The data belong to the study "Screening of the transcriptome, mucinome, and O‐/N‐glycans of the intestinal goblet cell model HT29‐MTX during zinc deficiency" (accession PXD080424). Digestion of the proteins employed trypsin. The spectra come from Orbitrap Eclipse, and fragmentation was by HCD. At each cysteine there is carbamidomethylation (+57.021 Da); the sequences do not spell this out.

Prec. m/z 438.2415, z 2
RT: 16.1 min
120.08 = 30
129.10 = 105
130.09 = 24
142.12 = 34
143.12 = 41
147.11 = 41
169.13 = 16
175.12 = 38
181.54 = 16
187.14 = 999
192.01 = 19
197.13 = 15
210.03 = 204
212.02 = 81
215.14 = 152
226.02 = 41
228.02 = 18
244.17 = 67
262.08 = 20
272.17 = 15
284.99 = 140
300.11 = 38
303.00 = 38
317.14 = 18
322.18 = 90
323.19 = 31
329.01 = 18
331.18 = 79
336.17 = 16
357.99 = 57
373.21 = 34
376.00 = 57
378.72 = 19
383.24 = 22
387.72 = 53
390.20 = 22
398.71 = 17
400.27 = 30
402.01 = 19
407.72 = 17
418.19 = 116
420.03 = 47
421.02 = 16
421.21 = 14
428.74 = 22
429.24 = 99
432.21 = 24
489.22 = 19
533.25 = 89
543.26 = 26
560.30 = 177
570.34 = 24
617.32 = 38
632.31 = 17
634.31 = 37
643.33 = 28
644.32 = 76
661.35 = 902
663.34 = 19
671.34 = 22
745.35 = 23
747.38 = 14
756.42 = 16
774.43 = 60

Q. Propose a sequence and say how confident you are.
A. TLTCRPK
P(correct): 99%
Competing matches: nothing close

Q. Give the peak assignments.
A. a2 187.14; y5 661.35; y4 560.30; b2 215.14; int TCR 418.19; y1-H2O 129.10; precursor-H2O++ 429.24; y5++ 331.18; y5-NH3 644.32; y2 244.17; y6 774.43; y6++ 387.72; y1 147.11; y3 400.27; y1-NH3 130.09; y3-NH3 383.24; int TC 262.08; y6-H2O++ 378.72; int CR 317.14; y6-H2O 756.42; b2-H2O 197.13

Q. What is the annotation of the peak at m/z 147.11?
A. m/z 147.11 is y1: the last residue (K), charge 1+.

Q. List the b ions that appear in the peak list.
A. b2.